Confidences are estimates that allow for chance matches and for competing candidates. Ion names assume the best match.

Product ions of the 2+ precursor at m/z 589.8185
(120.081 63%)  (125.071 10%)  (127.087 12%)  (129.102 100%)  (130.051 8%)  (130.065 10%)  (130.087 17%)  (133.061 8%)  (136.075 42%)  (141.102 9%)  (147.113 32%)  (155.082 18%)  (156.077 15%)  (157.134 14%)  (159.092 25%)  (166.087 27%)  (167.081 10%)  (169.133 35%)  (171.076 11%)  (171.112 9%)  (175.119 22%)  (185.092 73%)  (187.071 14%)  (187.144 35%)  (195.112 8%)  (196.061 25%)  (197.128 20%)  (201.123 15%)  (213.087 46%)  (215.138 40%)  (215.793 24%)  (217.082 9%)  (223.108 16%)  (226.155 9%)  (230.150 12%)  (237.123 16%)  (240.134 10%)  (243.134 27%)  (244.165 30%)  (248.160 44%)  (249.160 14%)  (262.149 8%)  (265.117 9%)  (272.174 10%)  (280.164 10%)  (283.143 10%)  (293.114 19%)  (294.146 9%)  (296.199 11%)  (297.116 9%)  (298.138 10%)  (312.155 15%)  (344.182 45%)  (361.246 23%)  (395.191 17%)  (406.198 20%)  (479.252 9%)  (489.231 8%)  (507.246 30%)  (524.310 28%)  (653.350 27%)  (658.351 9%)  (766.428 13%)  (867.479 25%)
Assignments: [(147.113, "y1 +K"), (248.160, "y2 +T"), (361.246, "y3 +I"), (524.310, "y4 +Y"), (653.350, "y5 +E"), (766.428, "y6 +I"), (867.479, "y7 +T"), (213.087, "b2 +DP"), (312.155, "b3 +V"), (129.102, "y1-18"), (130.087, "y1-17"), (230.150, "y2-18"), (294.146, "b3-18"), (395.191, "b4-18"), (185.092, "a2"), (344.182, "int. TIE"), (406.198, "int. IEY"), (507.246, "int. TIEY"), (136.075, "immonium Y")]
ID: DPVTIEYITK
Confidence: 99%
Chemical formula: C54H87N11O18; Monoisotopic mass: 1177.6231 Da; Precursor mass error: -0.5 ppm; Cleavages seen: 8 of 9; Peptide ends: one end was not made by the enzyme; Order taken from the database: D1-P2

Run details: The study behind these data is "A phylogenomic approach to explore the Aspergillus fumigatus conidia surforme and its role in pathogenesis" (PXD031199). Recorded for this sample: material: conidial surface peptides (trypsin shaving); medium: potato dextrose agar. Proteins were proteolysed with trypsin. Spectra were acquired on Q Exactive HF.